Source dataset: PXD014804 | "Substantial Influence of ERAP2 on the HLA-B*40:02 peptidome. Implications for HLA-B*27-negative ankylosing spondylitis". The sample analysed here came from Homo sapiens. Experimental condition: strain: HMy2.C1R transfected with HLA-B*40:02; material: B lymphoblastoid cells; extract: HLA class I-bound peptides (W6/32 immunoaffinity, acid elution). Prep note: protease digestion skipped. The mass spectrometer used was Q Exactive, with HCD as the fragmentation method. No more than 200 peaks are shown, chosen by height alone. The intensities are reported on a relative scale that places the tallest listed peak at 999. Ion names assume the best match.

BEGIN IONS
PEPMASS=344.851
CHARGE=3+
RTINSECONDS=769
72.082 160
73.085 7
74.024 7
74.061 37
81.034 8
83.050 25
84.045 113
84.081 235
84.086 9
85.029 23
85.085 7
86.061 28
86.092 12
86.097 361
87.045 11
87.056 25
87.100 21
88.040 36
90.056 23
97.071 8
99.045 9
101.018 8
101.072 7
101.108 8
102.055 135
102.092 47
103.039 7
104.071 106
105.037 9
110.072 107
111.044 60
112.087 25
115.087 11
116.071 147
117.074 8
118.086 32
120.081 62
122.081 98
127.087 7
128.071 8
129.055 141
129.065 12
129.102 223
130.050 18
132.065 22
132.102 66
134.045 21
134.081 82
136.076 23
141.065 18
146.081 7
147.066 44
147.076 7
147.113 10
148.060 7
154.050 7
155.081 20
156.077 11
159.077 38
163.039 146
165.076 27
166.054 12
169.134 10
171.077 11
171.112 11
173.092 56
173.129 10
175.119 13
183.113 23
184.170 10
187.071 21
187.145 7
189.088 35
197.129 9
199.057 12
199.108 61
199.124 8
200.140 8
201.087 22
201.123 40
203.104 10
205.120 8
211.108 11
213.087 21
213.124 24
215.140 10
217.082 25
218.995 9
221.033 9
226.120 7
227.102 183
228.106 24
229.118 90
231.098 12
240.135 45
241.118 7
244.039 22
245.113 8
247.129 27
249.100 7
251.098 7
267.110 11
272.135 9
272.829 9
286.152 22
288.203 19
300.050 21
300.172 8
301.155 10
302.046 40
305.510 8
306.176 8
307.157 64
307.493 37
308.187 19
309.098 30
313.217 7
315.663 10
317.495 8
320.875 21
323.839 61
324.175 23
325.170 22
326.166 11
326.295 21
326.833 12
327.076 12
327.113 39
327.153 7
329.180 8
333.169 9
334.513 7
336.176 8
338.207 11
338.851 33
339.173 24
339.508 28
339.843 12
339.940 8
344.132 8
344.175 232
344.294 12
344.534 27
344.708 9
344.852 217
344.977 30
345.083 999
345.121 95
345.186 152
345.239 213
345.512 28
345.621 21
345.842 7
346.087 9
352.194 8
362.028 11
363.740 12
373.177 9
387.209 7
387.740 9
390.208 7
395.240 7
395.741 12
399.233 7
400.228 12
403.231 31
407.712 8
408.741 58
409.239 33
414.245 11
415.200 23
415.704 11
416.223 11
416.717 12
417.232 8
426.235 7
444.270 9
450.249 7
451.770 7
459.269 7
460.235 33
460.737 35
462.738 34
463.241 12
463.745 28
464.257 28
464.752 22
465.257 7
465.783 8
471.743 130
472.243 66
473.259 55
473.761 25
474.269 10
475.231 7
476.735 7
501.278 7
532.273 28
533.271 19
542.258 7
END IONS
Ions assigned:
132.102,y1 +L
288.203,y2 +R
403.231,y3 +D
532.273,y4 +E
408.741,y6²⁺ +RK
272.829,y6³⁺
473.259,y7²⁺ +E
217.082,b2 +SE
501.278,b4 +RK
315.663,b5²⁺ +E
400.228,y6-NH3²⁺
464.257,y7-H2O²⁺
189.088,a2
338.851,precursor-H2O³⁺
339.173,precursor-NH3³⁺
344.852,precursor³⁺
84.045,imm. E-H2O
84.081,imm. K-NH3
86.097,imm. L/I
88.040,imm. D
101.108,imm. K
102.055,imm. E
112.087,imm. R-NH3
85.085,imm. K-NH3 M+1
87.100,imm. L/I M+1
339.508,precursor-NH3³⁺ M+1
339.843,precursor-NH3³⁺ M+2
409.239,y6²⁺ M+1
473.761,y7²⁺ M+1
Proposed sequence: SERKEDRL
Certainty: fairly confident, 90%
Share of listed intensity explained: 22%
Bonds covered: 6 of 7
Protein match: Phospholipid-transporting ATPase IG (ATP11C, Q8NB49)
Location: 711-718
Observed mass: 1031.531 Da
Order not fixed by the main ion series: R3-K4